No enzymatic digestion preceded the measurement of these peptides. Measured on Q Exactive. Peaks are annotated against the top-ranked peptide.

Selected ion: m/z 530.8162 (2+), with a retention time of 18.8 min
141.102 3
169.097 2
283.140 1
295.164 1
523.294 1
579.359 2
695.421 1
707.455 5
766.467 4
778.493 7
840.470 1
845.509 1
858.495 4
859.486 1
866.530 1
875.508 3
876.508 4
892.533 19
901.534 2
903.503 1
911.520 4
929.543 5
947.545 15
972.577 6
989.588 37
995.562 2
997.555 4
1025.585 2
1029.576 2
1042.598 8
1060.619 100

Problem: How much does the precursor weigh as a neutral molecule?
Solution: 1059.618 Da, found by subtracting 1.00728 from the m/z and multiplying the difference by 2.

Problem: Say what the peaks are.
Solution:
- y2, 295.164
- y4, 579.359
- y5, 707.455
- y6, 778.493
- y7, 892.533
- y8, 989.588
- b2, 169.097
- b3, 283.140
- b7, 766.467
- y7-NH3, 875.508
- b8-H2O, 911.520
- a2, 141.102
- p, 1060.619

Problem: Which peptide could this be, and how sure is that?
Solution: APNAKRKYL
Conf.: 99%

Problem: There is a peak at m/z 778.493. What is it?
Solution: m/z 778.493 corresponds to y6, i.e. the last 6 residues (AKRKYL), charge 1+.